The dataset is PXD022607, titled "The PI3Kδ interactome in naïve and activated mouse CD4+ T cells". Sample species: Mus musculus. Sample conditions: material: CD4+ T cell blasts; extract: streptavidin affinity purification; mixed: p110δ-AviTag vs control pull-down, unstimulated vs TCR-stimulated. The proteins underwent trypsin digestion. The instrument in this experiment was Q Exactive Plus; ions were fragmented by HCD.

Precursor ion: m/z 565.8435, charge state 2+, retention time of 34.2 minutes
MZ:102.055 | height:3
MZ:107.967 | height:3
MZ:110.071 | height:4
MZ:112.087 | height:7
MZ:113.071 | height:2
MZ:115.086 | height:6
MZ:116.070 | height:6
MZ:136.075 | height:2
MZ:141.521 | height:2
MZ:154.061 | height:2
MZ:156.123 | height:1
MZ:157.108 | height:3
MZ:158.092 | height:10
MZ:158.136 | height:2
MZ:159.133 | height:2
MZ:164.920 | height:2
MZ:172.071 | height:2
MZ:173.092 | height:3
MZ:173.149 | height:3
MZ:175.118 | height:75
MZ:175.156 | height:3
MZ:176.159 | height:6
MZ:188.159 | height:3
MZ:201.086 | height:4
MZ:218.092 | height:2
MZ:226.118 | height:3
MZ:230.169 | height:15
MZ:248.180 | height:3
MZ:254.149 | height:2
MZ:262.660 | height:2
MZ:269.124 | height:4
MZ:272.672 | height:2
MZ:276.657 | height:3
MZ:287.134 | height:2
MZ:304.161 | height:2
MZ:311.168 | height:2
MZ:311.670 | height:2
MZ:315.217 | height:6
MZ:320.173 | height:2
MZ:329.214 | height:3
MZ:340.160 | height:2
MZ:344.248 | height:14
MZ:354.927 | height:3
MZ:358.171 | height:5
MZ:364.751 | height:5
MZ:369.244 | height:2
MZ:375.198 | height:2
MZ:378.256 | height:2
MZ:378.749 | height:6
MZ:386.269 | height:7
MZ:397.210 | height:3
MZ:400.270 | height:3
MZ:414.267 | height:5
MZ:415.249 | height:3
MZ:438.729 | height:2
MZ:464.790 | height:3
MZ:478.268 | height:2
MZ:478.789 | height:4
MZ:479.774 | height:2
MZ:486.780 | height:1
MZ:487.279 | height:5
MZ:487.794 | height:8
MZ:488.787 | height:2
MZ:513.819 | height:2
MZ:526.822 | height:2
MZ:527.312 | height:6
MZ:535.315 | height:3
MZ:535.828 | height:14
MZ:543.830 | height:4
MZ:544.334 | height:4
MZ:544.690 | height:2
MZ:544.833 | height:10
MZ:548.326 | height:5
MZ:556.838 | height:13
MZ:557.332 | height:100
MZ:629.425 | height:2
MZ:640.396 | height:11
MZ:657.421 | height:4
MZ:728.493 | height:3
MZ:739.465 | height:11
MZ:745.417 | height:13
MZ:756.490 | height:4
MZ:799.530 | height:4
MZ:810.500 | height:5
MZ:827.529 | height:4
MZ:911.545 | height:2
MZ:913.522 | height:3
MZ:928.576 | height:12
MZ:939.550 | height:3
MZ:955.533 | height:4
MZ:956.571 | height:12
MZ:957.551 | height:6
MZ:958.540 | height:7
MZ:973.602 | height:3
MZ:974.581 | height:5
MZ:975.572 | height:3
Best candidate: [+229.1629]-RGTLVAER
ID confidence: high
Other possibilities: n/a
Modified residues: a TMT 6/10/11-plex tag on the N-terminus | Formula: C45[13C]4H88N15[15N]O14 | Monoisotopic mass: 1129.6770 Da | Precursor mass error: -4.1 ppm | Protein: Coronin-1B (Coro1b, Q9WUM3) | Protein positions: 207-214 | Neutral mass: 1129.672 Da
Peaks accounted for: prec-NH3 2+ (557.33), y1 (175.12), intact tag (230.17), prec-H2O 2+ (556.84), y7 (745.42), a7 (928.58), b7 (956.57), b4-NH3 (640.40), b5-NH3 (739.47), y1-NH3 (158.09), b1 (386.27), immonium R-NH3 (112.09), b3-NH3 (527.31), b5 2+ (378.75), y3-NH3 (358.17), b6 2+ (414.27), b6-NH3 (810.50), b4 (657.42), b6 (827.53), b7 2+ (478.79), b3 (544.33), a6 (799.53), int AE (201.09), b5 (756.49), a5 (728.49), y1-H2O (157.11), b7-NH3 (939.55), b4 2+ (329.21), int AE-CO (173.09), immonium E (102.06), y2-NH3 (287.13), a4 (629.43), y2 (304.16), y3 (375.20)